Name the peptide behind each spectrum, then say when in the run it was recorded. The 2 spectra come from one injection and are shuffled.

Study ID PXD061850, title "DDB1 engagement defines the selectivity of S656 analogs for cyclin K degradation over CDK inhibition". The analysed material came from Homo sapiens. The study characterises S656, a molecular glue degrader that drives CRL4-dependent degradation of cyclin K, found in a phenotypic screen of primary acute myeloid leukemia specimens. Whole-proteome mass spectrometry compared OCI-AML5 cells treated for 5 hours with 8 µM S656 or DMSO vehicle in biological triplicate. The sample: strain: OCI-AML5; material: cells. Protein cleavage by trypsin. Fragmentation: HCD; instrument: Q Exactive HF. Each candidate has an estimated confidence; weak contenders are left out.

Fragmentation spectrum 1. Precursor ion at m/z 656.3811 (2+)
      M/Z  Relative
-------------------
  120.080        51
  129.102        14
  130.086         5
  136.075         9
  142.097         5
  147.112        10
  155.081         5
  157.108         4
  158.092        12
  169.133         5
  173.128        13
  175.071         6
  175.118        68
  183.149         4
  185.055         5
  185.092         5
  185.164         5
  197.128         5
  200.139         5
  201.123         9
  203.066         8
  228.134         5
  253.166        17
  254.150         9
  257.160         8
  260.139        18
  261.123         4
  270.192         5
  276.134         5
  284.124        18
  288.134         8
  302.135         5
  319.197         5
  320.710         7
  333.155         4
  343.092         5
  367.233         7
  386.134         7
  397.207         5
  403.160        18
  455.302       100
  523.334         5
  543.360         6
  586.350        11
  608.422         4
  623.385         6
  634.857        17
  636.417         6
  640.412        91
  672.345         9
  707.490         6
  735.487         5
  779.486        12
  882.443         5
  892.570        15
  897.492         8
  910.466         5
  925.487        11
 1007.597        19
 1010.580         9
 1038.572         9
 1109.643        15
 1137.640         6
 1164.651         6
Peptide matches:
* [Delta:H(2)C(2)]-NFDLRPGVIVR [fairly confident]
Fragment matches:
* 455.302 = y8(2+)
* 640.412 = y6
* 175.118 = y1
* 120.080 = Imm-F
* 1007.597 = y9-17
* 260.139 = a2
* 403.160 = b3
* 1109.643 = a10
* 892.570 = y8-17
* 158.092 = y1-17
* 779.486 = y7-17
* 925.487 = b8
* 586.350 = y10(2+)
* 1010.580 = a9
* 254.150 = internal PGV
* 672.345 = b5
* 1038.572 = b9
* 257.160 = y2-17
* 288.134 = b2
* 897.492 = a8
* 386.134 = b3-17
* 367.233 = internal PGVI
* 320.710 = y6(2+)
* 1137.640 = b10
* 623.385 = y6-17
* 543.360 = y5
* 155.081 = internal PG
* 270.192 = internal LR
* 157.108 = y1-18
RT (min): 94.4

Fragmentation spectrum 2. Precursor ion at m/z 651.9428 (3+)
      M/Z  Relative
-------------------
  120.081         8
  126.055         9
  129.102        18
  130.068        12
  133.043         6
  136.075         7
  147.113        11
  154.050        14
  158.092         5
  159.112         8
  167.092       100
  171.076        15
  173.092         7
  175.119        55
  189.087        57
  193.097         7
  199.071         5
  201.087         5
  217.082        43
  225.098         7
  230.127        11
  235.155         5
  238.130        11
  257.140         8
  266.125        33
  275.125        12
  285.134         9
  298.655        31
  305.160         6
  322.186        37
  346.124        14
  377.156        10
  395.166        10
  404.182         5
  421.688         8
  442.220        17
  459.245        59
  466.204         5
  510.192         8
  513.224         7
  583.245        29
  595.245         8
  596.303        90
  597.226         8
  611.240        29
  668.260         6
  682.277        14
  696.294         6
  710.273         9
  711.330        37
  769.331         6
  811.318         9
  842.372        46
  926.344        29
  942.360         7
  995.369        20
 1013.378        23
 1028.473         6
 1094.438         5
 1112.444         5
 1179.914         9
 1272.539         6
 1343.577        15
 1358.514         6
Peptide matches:
* SEEAH[Carbamidomethyl]AEDSVMDHHFR [fairly confident]
Fragment matches:
* 596.303 = y4
* 459.245 = y3
* 189.087 = a2
* 175.119 = y1
* 842.372 = y6
* 217.082 = b2
* 322.186 = y2
* 711.330 = y5
* 266.125 = internal AH[Carbamidomethyl]
* 298.655 = y4(2+)
* 583.245 = a5
* 611.240 = b5
* 926.344 = b8
* 1013.378 = b9
* 995.369 = b9-18
* 442.220 = y3-17
* 1343.577 = y11
* 346.124 = b3
* 682.277 = b6
* 275.125 = internal HH
* 230.127 = y3(2+)
* 238.130 = internal AH[Carbamidomethyl]-28
* 395.166 = internal EAH[Carbamidomethyl]
* 377.156 = internal EAH[Carbamidomethyl]-18
* 285.134 = internal HF
* 811.318 = b7
* 257.140 = internal HF-28
* 120.081 = Imm-F
* 421.688 = y6(2+)
* 510.192 = internal H[Carbamidomethyl]AED
* 173.092 = internal EA-28
* 1272.539 = y10
* 305.160 = y2-17
* 769.331 = y12(2+)
* 1028.473 = y8
* 1358.514 = b12
* 201.087 = internal EA
* 1094.438 = b10-18
* 199.071 = b2-18
* 1112.444 = b10
* 158.092 = y1-17
* 466.204 = internal EAH[Carbamidomethyl]A
RT (min): 46.7